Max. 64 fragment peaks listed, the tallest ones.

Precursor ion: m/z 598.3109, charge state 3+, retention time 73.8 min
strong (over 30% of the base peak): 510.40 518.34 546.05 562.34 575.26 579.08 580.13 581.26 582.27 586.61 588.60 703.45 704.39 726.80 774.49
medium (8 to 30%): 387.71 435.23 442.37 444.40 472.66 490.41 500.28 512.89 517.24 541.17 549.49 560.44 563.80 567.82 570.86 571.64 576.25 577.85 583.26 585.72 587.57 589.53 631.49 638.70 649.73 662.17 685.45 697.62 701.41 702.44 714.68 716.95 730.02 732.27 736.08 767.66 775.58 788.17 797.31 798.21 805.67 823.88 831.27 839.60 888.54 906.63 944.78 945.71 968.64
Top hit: SIMGIM(+15.99)SLGLAQGEELK (prob. 0.50); alternatively SIM(+15.99)GIMSLGLAQGEELK (prob. 0.45)
Organism: Clostridioides difficile; Measured neutral mass: 1791.911 Da
Ions assigned (top candidate): 518.34 [y4] | 575.26 [y5] | 703.45 [y6] | 774.49 [y7] | 444.40 [y8²⁺] | 797.31 [y15²⁺] | 906.63 [b9] | 510.40 [b10²⁺] | 546.05 [b11²⁺] | 638.70 [b13²⁺] | 767.66 [b15²⁺] | 685.45 [y6-H2O] | 576.25 [y5 M+1] | 775.58 [y7 M+1]

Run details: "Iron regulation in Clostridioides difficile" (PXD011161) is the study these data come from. Sample from Clostridioides difficile 050-P50-2011. Sample conditions: material: cells (cytoplasmic proteome); genotype: wild type; treatment: low iron; dose: 0.2 µM iron; time: exponential growth phase; medium: Clostridium difficile minimal medium (CDMM). Peptides were produced with trypsin as the protease. The peptide ions were fragmented by CID; the mass spectrometer was LTQ Orbitrap Elite. The fragment scans are low resolution (about ±0.5 m/z).